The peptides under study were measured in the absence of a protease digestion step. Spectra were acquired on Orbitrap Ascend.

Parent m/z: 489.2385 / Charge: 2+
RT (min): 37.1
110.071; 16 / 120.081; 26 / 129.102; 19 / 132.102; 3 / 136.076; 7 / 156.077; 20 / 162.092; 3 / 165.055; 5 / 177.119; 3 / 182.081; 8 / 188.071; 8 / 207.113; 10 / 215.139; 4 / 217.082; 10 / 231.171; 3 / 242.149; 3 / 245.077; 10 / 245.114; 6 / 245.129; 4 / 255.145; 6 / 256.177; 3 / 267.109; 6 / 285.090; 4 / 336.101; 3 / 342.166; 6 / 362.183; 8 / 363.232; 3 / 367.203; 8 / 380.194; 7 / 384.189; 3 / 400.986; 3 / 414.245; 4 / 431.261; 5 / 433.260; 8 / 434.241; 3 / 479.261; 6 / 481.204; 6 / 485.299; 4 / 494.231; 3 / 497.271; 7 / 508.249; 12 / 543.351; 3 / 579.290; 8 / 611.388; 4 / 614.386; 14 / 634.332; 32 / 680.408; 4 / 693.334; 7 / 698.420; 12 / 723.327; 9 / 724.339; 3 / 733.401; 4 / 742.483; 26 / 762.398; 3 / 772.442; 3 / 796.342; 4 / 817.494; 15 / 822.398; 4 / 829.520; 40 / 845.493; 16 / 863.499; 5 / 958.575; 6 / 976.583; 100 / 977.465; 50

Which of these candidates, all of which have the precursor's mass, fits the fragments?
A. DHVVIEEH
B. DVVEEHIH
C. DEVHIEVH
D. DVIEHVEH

Option C. Counting the matched b and y ions gives 2 for A, 2 for B, 11 for C and 3 for D.

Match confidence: 99%
Peak labels: 977.465 = p; 634.332 = y5; 156.077 = y1; 110.071 = imm(H); 217.082 = a2; 245.077 = b2; 723.327 = b6; 367.203 = y6^2; 497.271 = y4; 479.261 = y4-H2O; 481.204 = b4; 255.145 = y2; 822.398 = b7; 733.401 = y6; 384.189 = y3
Likely interfering peptide: HELQANCY (2+), giving 182.081 = y1; 267.109 = b2; 285.090 = y2; 380.194 = b3; 508.249 = b4; 579.290 = b5; 693.334 = b6; 796.342 = b7